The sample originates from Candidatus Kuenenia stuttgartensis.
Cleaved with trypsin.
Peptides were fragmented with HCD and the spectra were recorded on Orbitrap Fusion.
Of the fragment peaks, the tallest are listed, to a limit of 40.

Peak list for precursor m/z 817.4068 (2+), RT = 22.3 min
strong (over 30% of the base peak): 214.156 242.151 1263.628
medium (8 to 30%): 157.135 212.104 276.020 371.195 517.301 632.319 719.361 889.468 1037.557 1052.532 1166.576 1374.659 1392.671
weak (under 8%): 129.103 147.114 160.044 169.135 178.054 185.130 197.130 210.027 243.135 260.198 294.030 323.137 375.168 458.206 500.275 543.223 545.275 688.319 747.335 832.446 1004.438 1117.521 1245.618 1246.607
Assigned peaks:
  147.114 y1
  260.198 y2
  517.301 y4
  719.361 y6
  832.446 y7
  889.468 y8
  1052.532 y9
  1166.576 y10
  1263.628 y11
  1392.671 y12
  242.151 b2
  371.195 b3
  1117.521 b10
  129.103 y1-H2O
  500.275 y4-NH3
  1245.618 y11-H2O
  1246.607 y11-NH3
  1374.659 y12-H2O
  214.156 a2
  212.104 int. PN
  243.135 int. IE
  375.168 int. PNY
  545.275 int. PNYGL
Peptide: [Carbamidomethyl]-AIEPNYGLSDQEIK - likely
Measured neutral mass: 1632.799 Da